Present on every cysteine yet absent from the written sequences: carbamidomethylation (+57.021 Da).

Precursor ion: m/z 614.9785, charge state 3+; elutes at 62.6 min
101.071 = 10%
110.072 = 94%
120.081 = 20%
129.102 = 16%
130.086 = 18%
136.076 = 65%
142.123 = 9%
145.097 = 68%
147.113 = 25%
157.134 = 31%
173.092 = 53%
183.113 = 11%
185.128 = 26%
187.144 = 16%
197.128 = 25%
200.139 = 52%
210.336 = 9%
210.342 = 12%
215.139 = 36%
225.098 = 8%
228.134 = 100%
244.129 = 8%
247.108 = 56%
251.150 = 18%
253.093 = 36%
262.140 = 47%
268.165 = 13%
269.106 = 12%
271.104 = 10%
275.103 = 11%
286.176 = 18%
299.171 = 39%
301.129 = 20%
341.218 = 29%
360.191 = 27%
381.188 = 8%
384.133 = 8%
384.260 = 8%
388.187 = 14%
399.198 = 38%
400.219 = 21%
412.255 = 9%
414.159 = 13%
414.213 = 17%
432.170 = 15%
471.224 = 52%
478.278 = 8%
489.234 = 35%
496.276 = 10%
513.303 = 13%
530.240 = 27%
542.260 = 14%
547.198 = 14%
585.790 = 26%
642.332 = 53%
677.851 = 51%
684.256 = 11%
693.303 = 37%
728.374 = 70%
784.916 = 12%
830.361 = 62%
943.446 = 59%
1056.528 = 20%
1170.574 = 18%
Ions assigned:
mz,ion
228.13,int LN
110.07,imm. H
728.37,y12++
145.10,int TA-CO
136.08,imm. Y
830.36,y6+
943.45,y7+
247.11,a2+
173.09,int TA
642.33,y10++
200.14,int LN-CO
471.22,b4-H2O+
677.85,y11++
262.14,y2+
299.17,int ALN
399.20,y3+
693.30,y5+
253.09,int HD
215.14,int IT
489.23,b4+
157.13,int AL-CO
341.22,int LNI
530.24,y4+
360.19,a3+
185.13,int AL
585.79,y9++
147.11,y1+
197.13,int IT-H2O
400.22,int TALN
1056.53,y8+
301.13,int HY
251.15,int IH
1170.57,y9+
130.09,y1-NH3+
286.18,int ITA
414.21,int IHY
187.14,int IT-CO
129.10,y1-H2O+
432.17,int HYM
388.19,b3+
542.26,b5-H2O+
547.20,int YMHD
268.17,int ITA-H2O
269.11,int MH
784.92,y13++
275.10,b2+
101.07,imm. Q
412.26,int ALNI
384.13,int MHD
478.28,int NIIH
244.13,y2-H2O+
381.19,y3-H2O+
225.10,int HD-CO
Top hit: (pyro)-QYITALNIIHYMHDK (0.99)
Elemental formula: C85H127N21O23S; Monoisotopic mass: 1841.9134 Da; Error: +0.1 ppm; Share of listed intensity explained: 93%; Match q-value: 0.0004; Observed mass: 1841.914 Da; Order taken from the database: Q1-Y2

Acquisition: The sample comes from Escherichia coli. E. coli K-12 lysate SEC-fractionated, crosslinked with DSS, pooled, reduced/alkylated, LysC/trypsin digested, SCX and hSAX fractionated; nano-RP C18 50 cm LC, Q Exactive HF (or Fusion Lumos), top10 stepped-HCD, precursors z=3-6. Experimental condition: strain: K-12 BW25113; material: cell lysate (soluble high molecular weight proteome); treatment: crosslinked with disuccinimidyl suberate; extract: SEC fractions pooled, SCX and hSAX fractionation; fraction: SCX 18, hSAX 10. Protease: trypsin.